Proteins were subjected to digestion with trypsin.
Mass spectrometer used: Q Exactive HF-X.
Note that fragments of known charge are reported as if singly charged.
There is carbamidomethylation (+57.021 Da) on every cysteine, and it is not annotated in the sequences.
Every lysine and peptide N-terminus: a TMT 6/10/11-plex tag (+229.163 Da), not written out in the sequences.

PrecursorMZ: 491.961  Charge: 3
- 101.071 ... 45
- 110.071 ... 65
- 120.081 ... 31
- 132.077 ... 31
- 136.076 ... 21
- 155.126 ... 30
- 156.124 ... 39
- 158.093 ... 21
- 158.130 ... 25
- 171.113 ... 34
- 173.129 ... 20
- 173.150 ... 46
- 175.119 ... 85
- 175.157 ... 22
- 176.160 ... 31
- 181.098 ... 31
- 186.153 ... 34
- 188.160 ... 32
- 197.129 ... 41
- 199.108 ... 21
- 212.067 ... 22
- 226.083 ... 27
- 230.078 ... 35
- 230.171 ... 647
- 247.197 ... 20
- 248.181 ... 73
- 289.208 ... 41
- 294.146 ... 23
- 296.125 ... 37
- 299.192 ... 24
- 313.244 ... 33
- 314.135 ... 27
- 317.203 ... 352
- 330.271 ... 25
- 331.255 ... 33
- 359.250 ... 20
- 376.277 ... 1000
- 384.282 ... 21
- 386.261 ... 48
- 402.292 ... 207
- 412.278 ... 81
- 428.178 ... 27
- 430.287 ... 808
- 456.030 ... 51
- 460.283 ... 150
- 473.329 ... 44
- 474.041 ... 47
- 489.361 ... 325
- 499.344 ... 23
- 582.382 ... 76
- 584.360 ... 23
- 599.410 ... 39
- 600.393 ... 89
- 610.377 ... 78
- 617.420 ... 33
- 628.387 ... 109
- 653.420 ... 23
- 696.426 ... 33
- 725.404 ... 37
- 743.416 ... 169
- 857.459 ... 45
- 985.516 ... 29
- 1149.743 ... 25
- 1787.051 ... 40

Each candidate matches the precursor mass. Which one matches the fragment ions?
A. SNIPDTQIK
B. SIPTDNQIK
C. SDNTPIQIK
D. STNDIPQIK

SIPTDNQIK, option B.

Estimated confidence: almost certain
Assigned peaks: {"immonium Q": 101.071, "internal PT-CO": 171.113, "internal PT-H2O": 181.098, "internal PT": 199.108, "internal DN": 230.078, "whole tag": 230.171, "a1": 289.208, "internal PTD-H2O": 296.125, "internal PTD": 314.135, "b1": 317.203, "y1-NH3": 359.250, "y1": 376.277, "a2": 402.292, "b2-H2O": 412.278, "internal PTDN": 428.178, "b2": 430.287, "y2": 489.361, "a3": 499.344, "y3-H2O": 599.410, "y3-NH3": 600.393, "b4-H2O": 610.377, "y3": 617.420, "b4": 628.387, "b5-H2O": 725.404, "b5": 743.416, "b6": 857.459, "b7": 985.516}